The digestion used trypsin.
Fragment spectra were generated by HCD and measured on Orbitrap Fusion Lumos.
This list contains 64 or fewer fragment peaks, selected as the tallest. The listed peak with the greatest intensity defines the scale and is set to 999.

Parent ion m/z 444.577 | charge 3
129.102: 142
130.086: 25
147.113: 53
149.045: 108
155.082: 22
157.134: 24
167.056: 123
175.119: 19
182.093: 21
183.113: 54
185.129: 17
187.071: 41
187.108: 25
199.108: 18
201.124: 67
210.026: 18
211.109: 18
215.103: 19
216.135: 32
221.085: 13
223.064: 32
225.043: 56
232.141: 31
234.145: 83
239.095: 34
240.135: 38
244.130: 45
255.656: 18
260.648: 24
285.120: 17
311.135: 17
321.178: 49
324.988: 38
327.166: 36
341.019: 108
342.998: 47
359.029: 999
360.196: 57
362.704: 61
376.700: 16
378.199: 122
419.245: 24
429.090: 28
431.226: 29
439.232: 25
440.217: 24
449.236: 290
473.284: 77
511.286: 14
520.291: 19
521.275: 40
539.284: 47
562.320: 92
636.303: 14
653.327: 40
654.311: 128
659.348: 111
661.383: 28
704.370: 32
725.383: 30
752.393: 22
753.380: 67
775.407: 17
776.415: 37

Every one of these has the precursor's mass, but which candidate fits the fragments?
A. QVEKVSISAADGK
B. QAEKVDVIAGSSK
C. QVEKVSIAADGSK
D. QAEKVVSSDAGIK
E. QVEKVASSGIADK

B, sequence QAEKVDVIAGSSK. Totals of matched b and y ions: 1 for A, 8 for B, 3 for C, 2 for D and 1 for E.

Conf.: very high
Matched peaks:
m/z 129.102: y1-H2O
m/z 130.086: y1-NH3
m/z 147.113: y1
m/z 182.093: b2-H2O
m/z 216.135: y2-H2O
m/z 234.145: y2
m/z 311.135: b3-H2O
m/z 321.178: y3
m/z 327.166: b6-H2O++
m/z 376.700: b7-H2O++
m/z 378.199: y4
m/z 431.226: y5-H2O
m/z 439.232: b4-H2O
m/z 440.217: b4-NH3
m/z 449.236: y5
m/z 539.284: b5-NH3
m/z 562.320: y6
m/z 653.327: b6-H2O
m/z 654.311: b6-NH3
m/z 661.383: y7
m/z 752.393: b7-H2O
m/z 753.380: b7-NH3
m/z 776.415: y8